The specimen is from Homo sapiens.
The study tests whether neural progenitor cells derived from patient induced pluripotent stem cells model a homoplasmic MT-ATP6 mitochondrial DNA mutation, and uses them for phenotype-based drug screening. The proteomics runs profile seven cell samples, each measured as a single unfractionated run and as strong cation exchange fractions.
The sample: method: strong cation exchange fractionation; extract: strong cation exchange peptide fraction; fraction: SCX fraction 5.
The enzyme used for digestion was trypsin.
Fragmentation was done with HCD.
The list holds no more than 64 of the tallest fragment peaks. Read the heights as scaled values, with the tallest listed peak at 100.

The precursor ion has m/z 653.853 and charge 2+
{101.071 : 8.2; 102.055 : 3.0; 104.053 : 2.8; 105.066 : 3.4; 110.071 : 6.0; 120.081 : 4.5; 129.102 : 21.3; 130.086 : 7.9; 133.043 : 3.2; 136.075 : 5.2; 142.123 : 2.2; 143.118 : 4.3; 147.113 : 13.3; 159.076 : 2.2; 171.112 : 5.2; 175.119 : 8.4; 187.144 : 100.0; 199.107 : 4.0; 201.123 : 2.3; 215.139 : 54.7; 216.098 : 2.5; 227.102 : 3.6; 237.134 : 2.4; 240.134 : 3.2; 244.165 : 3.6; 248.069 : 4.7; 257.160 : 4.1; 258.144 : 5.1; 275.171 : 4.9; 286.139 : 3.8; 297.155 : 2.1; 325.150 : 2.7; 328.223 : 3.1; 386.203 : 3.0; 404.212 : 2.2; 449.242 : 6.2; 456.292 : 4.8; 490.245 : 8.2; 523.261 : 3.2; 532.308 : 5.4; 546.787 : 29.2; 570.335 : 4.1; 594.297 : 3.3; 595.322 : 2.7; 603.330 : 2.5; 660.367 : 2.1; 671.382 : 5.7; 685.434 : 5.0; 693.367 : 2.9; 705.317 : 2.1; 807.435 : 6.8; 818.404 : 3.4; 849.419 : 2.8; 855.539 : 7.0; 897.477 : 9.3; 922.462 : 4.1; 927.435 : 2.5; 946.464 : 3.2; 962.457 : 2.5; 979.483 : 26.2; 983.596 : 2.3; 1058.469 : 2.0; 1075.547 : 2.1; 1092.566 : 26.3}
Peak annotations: [(187.144, "a2"), (215.139, "b2"), (546.787, "y9^2"), (1092.566, "y9"), (979.483, "y8"), (129.102, "y1-18"), (147.113, "y1"), (490.245, "y8^2"), (101.071, "immonium Q"), (130.086, "y1-17"), (807.435, "y6"), (532.308, "y4"), (171.112, "int IG"), (258.144, "y2-17"), (275.171, "y2"), (120.081, "immonium F"), (143.118, "int IG-28"), (257.160, "y2-18"), (922.462, "y7"), (286.139, "int IGD"), (328.223, "b3"), (386.203, "y3-18"), (102.055, "immonium E"), (962.457, "y8-17"), (603.330, "y10^2"), (404.212, "y3"), (660.367, "y5"), (1075.547, "y9-17")]
Hits:
1. TIIGDFQKEQK | 99%
Matched intensity: 73% | Bonds covered: 10 of 10 | Protein's organism: Homo sapiens | Precursor neutral mass: 1305.691 Da | Order taken from the database: none
Further peaks fit a co-eluting peptide: ASAGHVAVSSPTPETGPLQR (3+, m/z 654.67): b2 159.076, y1 175.119, b6 523.261, y5 570.335, b7 594.297, y6 671.382, b8 693.367, y8 897.477